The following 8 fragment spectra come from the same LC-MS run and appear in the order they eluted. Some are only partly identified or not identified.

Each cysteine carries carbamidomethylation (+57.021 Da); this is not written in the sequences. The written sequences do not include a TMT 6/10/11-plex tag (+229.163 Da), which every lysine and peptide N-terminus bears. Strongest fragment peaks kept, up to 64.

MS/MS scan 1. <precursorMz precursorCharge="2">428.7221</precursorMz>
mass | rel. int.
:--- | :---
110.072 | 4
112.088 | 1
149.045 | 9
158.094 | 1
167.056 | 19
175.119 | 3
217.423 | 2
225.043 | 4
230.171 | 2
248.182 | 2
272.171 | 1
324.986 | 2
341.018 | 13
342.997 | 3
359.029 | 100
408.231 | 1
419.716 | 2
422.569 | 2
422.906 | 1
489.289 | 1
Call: no peptide assigned

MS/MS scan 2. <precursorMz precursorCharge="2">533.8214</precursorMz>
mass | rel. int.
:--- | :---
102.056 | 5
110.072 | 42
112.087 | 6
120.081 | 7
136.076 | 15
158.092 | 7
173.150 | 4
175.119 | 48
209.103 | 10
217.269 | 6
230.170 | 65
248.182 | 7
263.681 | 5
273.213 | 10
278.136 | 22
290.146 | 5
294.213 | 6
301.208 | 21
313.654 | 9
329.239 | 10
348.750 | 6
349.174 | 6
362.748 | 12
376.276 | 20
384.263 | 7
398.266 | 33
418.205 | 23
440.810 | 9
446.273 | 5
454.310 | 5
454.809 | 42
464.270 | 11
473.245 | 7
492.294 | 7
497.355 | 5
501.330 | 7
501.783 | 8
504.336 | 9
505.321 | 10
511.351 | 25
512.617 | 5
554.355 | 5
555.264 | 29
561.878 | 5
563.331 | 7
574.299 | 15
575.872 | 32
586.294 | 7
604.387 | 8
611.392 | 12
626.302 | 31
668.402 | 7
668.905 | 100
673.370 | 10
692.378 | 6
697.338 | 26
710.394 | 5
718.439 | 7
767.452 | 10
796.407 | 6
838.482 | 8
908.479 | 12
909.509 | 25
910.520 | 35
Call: no reliable match

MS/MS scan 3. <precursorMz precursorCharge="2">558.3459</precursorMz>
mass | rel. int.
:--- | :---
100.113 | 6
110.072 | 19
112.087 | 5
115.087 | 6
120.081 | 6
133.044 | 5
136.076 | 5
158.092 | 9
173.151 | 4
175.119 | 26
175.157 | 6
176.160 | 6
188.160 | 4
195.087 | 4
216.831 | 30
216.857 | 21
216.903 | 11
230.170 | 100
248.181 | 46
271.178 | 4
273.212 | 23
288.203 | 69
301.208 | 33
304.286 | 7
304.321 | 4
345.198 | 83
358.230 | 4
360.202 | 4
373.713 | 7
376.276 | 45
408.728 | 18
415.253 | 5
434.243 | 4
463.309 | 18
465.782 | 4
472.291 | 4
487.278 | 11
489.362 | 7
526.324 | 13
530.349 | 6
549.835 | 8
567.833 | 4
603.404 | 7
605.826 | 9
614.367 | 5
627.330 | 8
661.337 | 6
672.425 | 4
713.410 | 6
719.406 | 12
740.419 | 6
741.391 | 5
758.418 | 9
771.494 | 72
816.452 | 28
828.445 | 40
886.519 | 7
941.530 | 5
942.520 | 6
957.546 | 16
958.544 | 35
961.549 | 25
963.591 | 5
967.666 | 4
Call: unassigned

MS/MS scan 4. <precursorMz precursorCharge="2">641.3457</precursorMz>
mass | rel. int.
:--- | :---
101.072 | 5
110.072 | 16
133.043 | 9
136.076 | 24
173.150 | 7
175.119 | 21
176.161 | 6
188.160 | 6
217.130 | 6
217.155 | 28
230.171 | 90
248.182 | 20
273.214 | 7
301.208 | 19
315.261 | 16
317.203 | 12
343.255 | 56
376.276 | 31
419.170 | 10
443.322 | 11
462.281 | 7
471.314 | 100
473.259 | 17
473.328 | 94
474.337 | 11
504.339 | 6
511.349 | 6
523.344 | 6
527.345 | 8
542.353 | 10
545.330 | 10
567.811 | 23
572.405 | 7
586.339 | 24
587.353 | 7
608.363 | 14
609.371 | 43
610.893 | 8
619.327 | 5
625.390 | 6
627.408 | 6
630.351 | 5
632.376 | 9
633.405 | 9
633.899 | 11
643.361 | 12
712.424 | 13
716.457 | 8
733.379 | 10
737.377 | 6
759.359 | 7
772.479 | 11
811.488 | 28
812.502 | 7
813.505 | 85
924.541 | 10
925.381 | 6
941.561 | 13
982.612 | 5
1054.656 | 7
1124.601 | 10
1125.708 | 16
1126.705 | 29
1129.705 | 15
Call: none found

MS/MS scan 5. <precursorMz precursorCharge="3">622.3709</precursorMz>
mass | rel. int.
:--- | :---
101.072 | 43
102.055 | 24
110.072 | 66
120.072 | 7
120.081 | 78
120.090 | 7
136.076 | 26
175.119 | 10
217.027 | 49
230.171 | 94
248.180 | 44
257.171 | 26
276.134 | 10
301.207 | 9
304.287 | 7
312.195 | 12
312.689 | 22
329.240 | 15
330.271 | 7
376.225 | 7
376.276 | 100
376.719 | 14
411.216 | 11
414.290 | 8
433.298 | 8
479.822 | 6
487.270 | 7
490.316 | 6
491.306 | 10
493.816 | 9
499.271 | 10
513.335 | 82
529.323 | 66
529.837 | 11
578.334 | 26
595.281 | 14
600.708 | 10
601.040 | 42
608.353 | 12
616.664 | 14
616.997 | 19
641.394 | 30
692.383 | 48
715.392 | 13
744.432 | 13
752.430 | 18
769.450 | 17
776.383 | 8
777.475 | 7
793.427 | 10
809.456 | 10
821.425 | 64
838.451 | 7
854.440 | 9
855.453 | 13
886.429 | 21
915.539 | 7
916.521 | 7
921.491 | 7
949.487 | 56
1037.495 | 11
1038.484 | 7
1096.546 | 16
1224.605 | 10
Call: no confident match
Seems to contain ions of: ALDYEQFQQHK, charge 3, m/z 622.34; its peaks: 376.276 -> y1 | 414.290 -> b2 | 513.335 -> y2 | 641.394 -> y3 | 692.383 -> b4 | 769.450 -> y4 | 821.425 -> b5 | 916.521 -> y5 | 949.487 -> b6 | 1096.546 -> b7 | 1224.605 -> b8

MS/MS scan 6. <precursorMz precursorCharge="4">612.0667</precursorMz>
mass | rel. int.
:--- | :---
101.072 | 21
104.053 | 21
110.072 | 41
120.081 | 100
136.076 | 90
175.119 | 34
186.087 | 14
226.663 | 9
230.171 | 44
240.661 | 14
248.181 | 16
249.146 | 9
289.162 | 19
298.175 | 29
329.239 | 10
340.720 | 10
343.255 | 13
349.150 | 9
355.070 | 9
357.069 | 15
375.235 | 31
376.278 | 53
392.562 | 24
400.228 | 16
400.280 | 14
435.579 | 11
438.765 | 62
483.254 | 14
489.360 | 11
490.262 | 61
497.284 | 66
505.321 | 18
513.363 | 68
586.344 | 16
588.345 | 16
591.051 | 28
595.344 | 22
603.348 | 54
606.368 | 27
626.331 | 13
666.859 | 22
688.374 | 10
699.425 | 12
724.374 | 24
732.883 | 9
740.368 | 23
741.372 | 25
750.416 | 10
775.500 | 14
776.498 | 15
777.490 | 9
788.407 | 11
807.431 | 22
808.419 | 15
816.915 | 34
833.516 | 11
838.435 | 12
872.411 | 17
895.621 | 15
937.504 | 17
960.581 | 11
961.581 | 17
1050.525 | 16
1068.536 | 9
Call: not identified

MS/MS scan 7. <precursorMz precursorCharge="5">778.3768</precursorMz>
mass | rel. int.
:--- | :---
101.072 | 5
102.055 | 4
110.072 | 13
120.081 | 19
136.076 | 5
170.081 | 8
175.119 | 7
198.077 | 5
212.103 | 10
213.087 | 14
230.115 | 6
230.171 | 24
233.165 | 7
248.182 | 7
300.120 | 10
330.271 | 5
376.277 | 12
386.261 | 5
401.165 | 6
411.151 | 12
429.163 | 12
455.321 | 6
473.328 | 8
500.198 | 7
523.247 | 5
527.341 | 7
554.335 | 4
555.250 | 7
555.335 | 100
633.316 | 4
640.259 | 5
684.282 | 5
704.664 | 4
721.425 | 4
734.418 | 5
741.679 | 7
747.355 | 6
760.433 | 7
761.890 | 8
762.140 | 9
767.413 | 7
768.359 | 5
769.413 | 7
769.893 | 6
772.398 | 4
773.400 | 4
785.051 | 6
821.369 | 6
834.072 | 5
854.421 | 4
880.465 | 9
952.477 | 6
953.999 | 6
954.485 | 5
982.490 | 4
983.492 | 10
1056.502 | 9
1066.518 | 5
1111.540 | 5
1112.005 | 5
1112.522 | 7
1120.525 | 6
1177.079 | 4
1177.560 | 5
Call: no confident match

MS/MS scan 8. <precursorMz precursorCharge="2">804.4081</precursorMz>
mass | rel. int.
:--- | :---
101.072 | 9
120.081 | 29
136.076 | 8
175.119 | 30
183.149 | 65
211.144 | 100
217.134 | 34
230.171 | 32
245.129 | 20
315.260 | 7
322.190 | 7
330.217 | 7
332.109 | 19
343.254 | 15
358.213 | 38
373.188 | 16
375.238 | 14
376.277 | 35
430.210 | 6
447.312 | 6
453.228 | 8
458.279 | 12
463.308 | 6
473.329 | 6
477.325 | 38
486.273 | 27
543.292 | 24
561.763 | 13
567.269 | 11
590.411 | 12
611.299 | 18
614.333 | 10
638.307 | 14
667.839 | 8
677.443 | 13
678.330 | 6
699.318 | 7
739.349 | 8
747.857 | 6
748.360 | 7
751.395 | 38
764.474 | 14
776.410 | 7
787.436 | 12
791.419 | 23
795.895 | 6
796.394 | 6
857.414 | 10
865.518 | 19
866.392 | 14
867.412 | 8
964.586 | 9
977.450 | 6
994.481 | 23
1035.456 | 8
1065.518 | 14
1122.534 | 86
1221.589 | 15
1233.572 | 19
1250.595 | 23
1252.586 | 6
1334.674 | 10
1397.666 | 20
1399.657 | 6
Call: no confident match
Seems to contain ions of: EM(ox)ATISEDVIIVTSSLTK, charge 3, m/z 804.45; its peaks: 376.277 -> y1 | 477.325 -> y2 | 590.411 -> y3 | 677.443 -> y4 | 678.330 -> b4 | 764.474 -> y5 | 791.419 -> b5 | 865.518 -> y6 | 964.586 -> y7 | 1221.589 -> b9 | 1334.674 -> b10

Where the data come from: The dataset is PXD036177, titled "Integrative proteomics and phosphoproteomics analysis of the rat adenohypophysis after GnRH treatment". The sample was taken from Rattus norvegicus. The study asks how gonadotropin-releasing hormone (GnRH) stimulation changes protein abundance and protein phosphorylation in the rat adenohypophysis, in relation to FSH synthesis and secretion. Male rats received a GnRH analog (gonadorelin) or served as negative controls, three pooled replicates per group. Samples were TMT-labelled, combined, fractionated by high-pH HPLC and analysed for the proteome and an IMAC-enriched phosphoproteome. Experimental condition: material: adenohypophysis; multiplexed conditions: negative control and GnRH (gonadorelin) treated. Protein digestion was performed with trypsin. Setup: Q Exactive HF, HCD.